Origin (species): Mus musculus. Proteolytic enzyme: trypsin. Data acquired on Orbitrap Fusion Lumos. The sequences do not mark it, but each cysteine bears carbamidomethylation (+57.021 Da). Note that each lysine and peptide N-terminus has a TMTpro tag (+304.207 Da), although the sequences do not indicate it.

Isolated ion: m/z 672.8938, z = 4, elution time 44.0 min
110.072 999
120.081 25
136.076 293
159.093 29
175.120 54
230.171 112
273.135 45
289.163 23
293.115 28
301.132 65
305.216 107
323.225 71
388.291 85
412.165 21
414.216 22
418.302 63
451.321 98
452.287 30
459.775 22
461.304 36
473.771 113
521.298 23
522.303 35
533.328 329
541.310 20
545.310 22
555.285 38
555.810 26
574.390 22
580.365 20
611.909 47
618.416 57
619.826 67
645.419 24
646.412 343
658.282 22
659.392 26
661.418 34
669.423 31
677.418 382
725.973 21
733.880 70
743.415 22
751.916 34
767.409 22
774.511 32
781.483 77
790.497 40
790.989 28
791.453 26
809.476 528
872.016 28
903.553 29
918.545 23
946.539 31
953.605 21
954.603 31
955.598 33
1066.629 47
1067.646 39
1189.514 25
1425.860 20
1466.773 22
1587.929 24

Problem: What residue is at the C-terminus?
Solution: Lysine, written K.

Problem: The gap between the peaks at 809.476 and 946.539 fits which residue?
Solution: A difference of 137.063 is observed; it matches histidine (H), residue mass 137.059.

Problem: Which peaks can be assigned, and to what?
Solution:
451.321	y1 +K
580.365	y2 +E
677.418	y3 +P
611.909	y5++ +IK
669.423	y6++ +D
725.973	y7++ +L
872.016	y9++ +YE
418.302	b1 +I
533.328	b2 +D
646.412	b3 +I
809.476	b4 +Y
946.539	b5 +H
473.771	b5++
619.826	b7++ +YE
1466.773	b9 +LD
733.880	b9++
781.483	y8-H2O++
618.416	a3
918.545	a5
273.135	int. YH-CO
293.115	int. YE
301.132	int. YH
414.216	int. IYH
774.511	int. LDIK
110.072	imm. H
136.076	imm. Y
305.216	tag ion

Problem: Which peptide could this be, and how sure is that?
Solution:
  IDIYHYELDIKPEK	99%

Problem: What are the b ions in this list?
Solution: b1, b2, b3, b4, b5, b7 and b9.